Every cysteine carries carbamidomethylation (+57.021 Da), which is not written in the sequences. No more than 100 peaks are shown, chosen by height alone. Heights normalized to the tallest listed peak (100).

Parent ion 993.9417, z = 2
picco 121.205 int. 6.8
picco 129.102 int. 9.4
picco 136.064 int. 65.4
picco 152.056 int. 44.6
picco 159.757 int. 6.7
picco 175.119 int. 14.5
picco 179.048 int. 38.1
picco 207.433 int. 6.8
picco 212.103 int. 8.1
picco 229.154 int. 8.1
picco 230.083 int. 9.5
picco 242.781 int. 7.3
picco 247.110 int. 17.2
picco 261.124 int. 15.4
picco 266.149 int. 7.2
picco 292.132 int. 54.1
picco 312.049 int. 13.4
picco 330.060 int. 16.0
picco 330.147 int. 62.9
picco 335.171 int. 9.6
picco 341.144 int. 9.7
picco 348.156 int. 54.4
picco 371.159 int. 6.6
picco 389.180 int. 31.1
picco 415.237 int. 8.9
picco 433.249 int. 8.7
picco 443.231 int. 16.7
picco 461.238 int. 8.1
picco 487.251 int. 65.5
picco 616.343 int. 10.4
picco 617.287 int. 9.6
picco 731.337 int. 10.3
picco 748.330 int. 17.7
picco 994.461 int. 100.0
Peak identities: {"179.048": "y1", "292.132": "y2", "247.110": "b2", "348.156": "b3", "461.238": "b4", "330.147": "b3-18", "443.231": "b4-18", "433.249": "a4", "389.180": "PYQ internal"}
Ranking: {"VM[+15.9949]TIPYQPMPASS[+79.9663]PVIC": 0.70, "VM[+15.9949]TIPYQPMPAS[+79.9663]SPVIC": 0.10}
Measured neutral mass: 1985.869 Da

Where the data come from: The sample was prepared from Homo sapiens. Recorded for this sample: material: cancer cell line. The digesting enzyme was trypsin. The peptides were measured on Q Exactive Plus.